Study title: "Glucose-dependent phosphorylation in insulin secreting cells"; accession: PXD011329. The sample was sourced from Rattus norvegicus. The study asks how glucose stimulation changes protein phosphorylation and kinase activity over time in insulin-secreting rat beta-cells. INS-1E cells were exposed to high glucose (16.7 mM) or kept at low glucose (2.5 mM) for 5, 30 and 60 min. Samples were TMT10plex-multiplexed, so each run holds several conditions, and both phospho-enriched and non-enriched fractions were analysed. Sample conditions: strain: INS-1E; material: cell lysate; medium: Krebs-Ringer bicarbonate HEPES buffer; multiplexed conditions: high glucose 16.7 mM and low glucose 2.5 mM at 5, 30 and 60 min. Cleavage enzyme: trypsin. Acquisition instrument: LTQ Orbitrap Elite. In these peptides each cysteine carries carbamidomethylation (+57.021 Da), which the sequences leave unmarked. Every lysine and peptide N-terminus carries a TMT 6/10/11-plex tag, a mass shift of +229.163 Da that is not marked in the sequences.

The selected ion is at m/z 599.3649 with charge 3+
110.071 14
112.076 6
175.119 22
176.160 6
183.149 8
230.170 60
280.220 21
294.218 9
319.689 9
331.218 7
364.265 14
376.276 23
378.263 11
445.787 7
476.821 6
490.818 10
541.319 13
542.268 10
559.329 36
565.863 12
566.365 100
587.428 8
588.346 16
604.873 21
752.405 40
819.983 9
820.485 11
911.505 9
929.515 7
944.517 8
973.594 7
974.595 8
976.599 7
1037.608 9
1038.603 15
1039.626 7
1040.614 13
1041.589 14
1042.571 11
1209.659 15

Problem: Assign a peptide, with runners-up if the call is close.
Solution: KPAPGALDVSLNR [confident]

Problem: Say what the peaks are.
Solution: cleaved tag (230.170), y1 (175.119), b8++ (604.873), y5 (588.346), y12 (1209.659), b3++ (378.263), b6++ (490.818), b1++ (294.218), b1 (587.428), y9 (944.517)